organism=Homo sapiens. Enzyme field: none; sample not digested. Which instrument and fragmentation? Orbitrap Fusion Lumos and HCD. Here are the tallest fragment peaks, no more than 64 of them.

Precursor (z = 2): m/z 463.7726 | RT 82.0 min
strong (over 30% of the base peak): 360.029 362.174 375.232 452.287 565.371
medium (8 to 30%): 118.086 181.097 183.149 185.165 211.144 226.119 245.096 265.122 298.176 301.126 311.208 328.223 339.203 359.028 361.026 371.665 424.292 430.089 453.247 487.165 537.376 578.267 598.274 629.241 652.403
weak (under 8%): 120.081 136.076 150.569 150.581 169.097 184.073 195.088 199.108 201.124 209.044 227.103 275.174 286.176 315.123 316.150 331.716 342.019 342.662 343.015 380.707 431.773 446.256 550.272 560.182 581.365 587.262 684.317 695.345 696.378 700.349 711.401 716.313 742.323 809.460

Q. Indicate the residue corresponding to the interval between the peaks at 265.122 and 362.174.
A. The separation is 97.052, consistent with proline (P) at residue mass 97.053.

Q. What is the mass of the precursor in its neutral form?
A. 925.531 Da, found by subtracting 1.00728 from the m/z and multiplying the difference by 2.

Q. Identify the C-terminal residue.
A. Valine, written V.

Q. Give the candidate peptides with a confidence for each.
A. LPAGILPM[Oxidation]V
Match confidence: 0.99
Could also be: none close

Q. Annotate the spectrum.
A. y1 at 118.086, y2 at 265.122, y3 at 362.174, b2 at 211.144, b4 at 339.203, b5 at 452.287, b6 at 565.371, b8 at 809.460, y2-64 at 201.124, y3-64 at 298.176, y6-64 at 581.365, y7-64 at 652.403, a2 at 183.149, a4 at 311.208, a5 at 424.292, a6 at 537.376, precursor-64(2+) at 431.773, int. PAG at 226.119